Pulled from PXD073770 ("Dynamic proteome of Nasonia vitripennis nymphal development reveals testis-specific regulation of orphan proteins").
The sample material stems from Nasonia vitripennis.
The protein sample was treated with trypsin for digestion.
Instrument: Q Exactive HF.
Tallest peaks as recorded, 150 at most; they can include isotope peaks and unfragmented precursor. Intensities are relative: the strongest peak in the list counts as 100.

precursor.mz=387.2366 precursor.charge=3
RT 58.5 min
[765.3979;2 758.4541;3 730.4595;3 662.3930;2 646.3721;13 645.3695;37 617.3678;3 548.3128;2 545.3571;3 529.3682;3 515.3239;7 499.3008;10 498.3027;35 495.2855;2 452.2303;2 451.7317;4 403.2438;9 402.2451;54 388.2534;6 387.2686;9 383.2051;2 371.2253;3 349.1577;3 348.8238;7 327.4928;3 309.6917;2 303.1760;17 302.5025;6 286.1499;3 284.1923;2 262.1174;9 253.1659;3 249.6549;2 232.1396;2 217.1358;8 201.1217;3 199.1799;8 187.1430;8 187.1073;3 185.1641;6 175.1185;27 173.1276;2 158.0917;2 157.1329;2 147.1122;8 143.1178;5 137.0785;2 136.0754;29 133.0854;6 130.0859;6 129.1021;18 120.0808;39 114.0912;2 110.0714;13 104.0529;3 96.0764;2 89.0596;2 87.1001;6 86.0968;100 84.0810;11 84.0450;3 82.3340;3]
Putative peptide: IRIDFIVQR [99%]
Mods: none; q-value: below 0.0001; Neutral mass: 1158.688 Da; Order taken from the database: I1-D4
Fragment assignments: Q-NH3 immonium (84.0450), L/I immonium (86.0968), L/I immonium 13C (87.1001), F immonium (120.0808), y1-NH3 (158.0917), y1 (175.1185), b4(2+) (249.6549), b2-NH3 (253.1659), y2-NH3 (286.1499), y2 (303.1760), y3 (402.2451), b4 (498.3027), y4 (515.3239), b5 (645.3695), b5 13C (646.3721), y5 (662.3930), a6 (730.4595), b6 (758.4541)